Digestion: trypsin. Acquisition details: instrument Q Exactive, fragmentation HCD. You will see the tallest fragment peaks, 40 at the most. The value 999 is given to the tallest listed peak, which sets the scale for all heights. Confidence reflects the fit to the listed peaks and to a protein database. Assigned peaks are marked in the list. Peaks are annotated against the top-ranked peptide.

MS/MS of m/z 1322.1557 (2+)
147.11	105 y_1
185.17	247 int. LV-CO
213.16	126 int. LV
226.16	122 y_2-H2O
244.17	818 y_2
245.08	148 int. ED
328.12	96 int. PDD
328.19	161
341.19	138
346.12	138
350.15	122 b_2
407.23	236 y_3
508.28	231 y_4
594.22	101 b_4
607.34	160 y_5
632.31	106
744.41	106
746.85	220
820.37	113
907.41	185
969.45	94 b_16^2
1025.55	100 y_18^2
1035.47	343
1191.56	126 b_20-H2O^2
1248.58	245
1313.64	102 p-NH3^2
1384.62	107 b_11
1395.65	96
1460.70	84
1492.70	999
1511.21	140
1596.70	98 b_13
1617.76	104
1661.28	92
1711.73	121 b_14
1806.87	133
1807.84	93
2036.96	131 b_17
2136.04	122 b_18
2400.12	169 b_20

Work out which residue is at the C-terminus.
Lysine, symbol K.

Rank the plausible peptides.
* YWEDVETFSARPDDLLVVTYPK: 99%

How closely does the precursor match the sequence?
The m/z calculates to 1322.1525, so the error is +2.4 ppm.

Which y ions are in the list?
y1, y2, y3, y4, y5 and y18.

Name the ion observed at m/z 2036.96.
It is b_17 at m/z 2036.96: the first 17 residues (YWEDVETFSARPDDLLV), charge 1+.